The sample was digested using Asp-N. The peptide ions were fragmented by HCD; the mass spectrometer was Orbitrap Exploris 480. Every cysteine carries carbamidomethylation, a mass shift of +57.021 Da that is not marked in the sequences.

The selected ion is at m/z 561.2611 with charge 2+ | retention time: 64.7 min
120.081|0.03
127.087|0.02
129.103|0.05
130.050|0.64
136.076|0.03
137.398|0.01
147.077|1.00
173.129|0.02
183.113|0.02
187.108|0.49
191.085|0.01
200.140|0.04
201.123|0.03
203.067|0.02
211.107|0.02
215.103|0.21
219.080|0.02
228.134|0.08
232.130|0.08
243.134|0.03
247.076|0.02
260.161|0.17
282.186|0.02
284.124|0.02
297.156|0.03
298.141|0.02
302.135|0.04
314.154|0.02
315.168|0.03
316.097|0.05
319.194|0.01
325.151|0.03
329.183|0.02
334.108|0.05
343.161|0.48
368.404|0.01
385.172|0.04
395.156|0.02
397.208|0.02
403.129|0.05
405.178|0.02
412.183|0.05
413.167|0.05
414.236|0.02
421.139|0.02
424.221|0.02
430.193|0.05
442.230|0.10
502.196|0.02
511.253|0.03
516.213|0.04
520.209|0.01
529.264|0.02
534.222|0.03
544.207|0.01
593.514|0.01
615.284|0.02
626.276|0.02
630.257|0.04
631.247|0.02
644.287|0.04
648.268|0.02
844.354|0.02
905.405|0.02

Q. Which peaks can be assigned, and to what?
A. 147.08 -> y1; 130.05 -> y1-NH3; 187.11 -> a2; 343.16 -> b3; 215.10 -> b2; 260.16 -> y2; 442.23 -> b4; 228.13 -> internal VQ; 430.19 -> internal QVSD; 316.10 -> internal SDM-H2O; 334.11 -> internal SDM; 302.14 -> internal VSD; 644.29 -> b6; 200.14 -> internal VQ-CO; 315.17 -> a3; 201.12 -> internal SL; 511.25 -> b5-H2O; 325.15 -> b3-H2O; 243.13 -> y2-NH3; 173.13 -> internal SL-CO; 219.08 -> internal MS; 329.18 -> y3-H2O; 626.28 -> b6-H2O; 183.11 -> internal SL-H2O; 247.08 -> internal DM; 284.12 -> internal VSD-H2O; 203.07 -> internal SD; 421.14 -> internal SDMS; 414.24 -> a4; 844.35 -> b8-H2O; 424.22 -> b4-H2O; 529.26 -> b5; 191.09 -> internal MS-CO

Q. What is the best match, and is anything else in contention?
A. DVQVSDMSLQ - confident

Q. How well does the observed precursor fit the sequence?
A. The theoretical m/z is 561.2608, which gives an error of +0.5 ppm.

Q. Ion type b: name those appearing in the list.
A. b2, b3, b4, b5 and b6.

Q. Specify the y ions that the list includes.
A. y1 and y2.